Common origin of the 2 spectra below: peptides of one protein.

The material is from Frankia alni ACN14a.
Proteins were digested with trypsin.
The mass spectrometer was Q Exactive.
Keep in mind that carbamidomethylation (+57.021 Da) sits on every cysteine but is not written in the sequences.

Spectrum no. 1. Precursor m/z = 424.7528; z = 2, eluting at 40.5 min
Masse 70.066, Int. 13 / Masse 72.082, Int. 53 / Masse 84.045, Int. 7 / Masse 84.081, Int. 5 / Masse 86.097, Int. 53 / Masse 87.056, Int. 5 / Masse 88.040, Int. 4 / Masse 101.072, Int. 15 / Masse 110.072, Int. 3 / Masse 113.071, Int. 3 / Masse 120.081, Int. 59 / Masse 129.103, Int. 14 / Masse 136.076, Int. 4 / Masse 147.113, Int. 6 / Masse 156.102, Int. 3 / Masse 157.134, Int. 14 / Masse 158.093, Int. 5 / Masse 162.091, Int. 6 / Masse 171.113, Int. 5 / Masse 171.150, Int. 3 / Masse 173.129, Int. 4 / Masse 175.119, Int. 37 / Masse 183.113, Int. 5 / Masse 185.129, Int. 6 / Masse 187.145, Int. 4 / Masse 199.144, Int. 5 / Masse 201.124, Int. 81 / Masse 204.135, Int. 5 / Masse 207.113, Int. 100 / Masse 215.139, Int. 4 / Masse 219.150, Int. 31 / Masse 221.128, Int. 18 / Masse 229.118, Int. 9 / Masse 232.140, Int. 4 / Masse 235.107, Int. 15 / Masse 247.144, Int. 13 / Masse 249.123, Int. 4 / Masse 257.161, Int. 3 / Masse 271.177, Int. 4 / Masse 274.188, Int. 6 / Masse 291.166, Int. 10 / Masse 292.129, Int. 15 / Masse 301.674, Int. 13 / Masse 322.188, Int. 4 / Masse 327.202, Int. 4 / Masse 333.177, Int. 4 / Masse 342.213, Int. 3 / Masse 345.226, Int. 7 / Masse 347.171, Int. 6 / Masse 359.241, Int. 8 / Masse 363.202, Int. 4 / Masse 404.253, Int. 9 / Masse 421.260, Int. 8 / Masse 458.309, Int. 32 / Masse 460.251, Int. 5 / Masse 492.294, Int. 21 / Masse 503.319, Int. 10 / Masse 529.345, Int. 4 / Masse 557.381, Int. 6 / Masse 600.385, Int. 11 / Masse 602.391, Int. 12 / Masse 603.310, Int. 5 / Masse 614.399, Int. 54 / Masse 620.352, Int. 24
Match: SFGVVAIR (99%)
Fragment matches: 175.119 -> y1, 359.241 -> y3, 458.309 -> y4, 557.381 -> y5, 614.399 -> y6, 235.107 -> b2, 292.129 -> b3, 158.093 -> y1-17, 271.177 -> y2-17, 342.213 -> y3-17, 207.113 -> a2, 157.134 -> internal AI-28, 171.113 -> internal VA, 171.150 -> internal VV-28, 185.129 -> internal AI, 199.144 -> internal VV, 327.202 -> internal GVVA, 72.082 -> immonium V, 86.097 -> immonium L/I, 120.081 -> immonium F
Likely interfering peptide: VFVVLSGK/2 at m/z 424.77, with 147.113 -> y1, 204.135 -> y2, 247.144 -> b2, 291.166 -> y3, 404.253 -> y4, 503.319 -> y5, 602.391 -> y6

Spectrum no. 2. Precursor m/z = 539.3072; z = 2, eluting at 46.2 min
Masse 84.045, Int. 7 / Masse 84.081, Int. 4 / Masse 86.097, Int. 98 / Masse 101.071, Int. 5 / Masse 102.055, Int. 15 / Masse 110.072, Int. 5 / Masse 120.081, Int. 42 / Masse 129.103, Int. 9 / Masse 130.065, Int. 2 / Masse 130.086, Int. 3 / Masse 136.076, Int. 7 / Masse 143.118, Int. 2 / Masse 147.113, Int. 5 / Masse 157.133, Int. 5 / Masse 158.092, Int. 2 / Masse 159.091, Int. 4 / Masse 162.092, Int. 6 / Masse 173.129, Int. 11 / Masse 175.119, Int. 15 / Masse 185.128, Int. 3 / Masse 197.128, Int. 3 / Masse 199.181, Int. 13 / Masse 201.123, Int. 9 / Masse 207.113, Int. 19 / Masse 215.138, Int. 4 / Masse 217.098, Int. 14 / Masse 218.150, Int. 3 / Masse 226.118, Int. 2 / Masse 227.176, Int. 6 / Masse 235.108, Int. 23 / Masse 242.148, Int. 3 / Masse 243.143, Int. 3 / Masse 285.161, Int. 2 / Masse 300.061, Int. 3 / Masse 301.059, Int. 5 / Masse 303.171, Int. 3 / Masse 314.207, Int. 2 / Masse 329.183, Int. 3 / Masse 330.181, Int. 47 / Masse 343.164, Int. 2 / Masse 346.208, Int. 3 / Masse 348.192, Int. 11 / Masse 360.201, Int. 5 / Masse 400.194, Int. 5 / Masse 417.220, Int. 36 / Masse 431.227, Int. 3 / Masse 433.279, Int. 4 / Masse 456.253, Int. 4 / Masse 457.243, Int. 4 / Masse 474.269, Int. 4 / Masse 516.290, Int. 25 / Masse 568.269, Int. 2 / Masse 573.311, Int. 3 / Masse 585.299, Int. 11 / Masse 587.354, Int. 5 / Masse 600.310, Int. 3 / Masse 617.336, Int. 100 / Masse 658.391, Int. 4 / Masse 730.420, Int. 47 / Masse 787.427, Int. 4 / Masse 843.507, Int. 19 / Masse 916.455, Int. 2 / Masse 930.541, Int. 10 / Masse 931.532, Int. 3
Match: FSLITVGGQR (99%)
Fragment matches: 175.119 -> y1, 360.201 -> y3, 417.220 -> y4, 516.290 -> y5, 617.336 -> y6, 730.420 -> y7, 843.507 -> y8, 930.541 -> y9, 235.108 -> b2, 348.192 -> b3, 158.092 -> y1-17, 400.194 -> y4-17, 600.310 -> y6-17, 217.098 -> b2-18, 330.181 -> b3-18, 207.113 -> a2, 173.129 -> internal SL-28, 197.128 -> internal IT-18, 199.181 -> internal LI-28, 201.123 -> internal SL, 215.138 -> internal IT, 227.176 -> internal LI, 314.207 -> internal SLI, 84.045 -> immonium Q-17, 86.097 -> immonium L/I, 101.071 -> immonium Q, 120.081 -> immonium F
Likely interfering peptide: NKLNDLEEALQQAK/3 at m/z 538.62, with 147.113 -> y1, 218.150 -> y2, 346.208 -> y3, 474.269 -> y4, 585.299 -> b5, 587.354 -> y5, 658.391 -> y6, 787.427 -> y7

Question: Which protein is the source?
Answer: Endopeptidase (FRAAL2215, Q0RNM2).

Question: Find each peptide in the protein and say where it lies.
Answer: SFGVVAIR (46-53), FSLITVGGQR (85-94).

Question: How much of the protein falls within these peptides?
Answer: 18/224 residues (8%).